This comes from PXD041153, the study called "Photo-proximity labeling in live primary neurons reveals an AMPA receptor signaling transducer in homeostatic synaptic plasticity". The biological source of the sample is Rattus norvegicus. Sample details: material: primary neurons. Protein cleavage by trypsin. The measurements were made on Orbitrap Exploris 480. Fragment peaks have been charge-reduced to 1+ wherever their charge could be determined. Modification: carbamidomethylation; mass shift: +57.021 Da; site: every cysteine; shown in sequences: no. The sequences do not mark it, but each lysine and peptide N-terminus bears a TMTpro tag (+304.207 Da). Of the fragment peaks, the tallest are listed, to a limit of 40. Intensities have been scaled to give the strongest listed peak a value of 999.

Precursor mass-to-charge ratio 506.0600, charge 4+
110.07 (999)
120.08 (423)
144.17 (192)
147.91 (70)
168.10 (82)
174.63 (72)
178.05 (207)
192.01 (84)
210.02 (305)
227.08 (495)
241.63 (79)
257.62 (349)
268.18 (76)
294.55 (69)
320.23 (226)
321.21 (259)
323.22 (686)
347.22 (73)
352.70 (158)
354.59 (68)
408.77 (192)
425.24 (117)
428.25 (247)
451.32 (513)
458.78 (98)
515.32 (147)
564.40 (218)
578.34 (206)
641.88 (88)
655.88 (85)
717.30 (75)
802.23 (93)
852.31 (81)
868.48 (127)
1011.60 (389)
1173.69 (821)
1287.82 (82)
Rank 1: RQDIVLSGHFIK
How sure: very high
Mods: only the fixed ones; Theoretical neutral mass: 2020.2079 Da; Backbone bonds with an ion: 7 of 11; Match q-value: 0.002; Order not fixed by the main ion series: R1-D3, I4-V5, S7-G8
Labelled peaks:
110.07 (999) = imm H
120.08 (423) = imm F
144.17 (192) = ?
147.91 (70) = ?
168.10 (82) = ?
174.63 (72) = ?
178.05 (207) = ?
192.01 (84) = ?
210.02 (305) = ?
227.08 (495) = ?
241.63 (79) = ?
257.62 (349) = ?
268.18 (76) = ?
294.55 (69) = ?
320.23 (226) = ?
321.21 (259) = ?
323.22 (686) = ?
347.22 (73) = ?
352.70 (158) = b3++
354.59 (68) = ?
408.77 (192) = ?
425.24 (117) = ?
428.25 (247) = ?
451.32 (513) = y1
458.78 (98) = b5++
515.32 (147) = b6++
564.40 (218) = y2
578.34 (206) = b8-H2O++
641.88 (88) = ?
655.88 (85) = b9++
717.30 (75) = ?
802.23 (93) = ?
852.31 (81) = ?
868.48 (127) = ?
1011.60 (389) = ?
1173.69 (821) = b8
1287.82 (82) = ?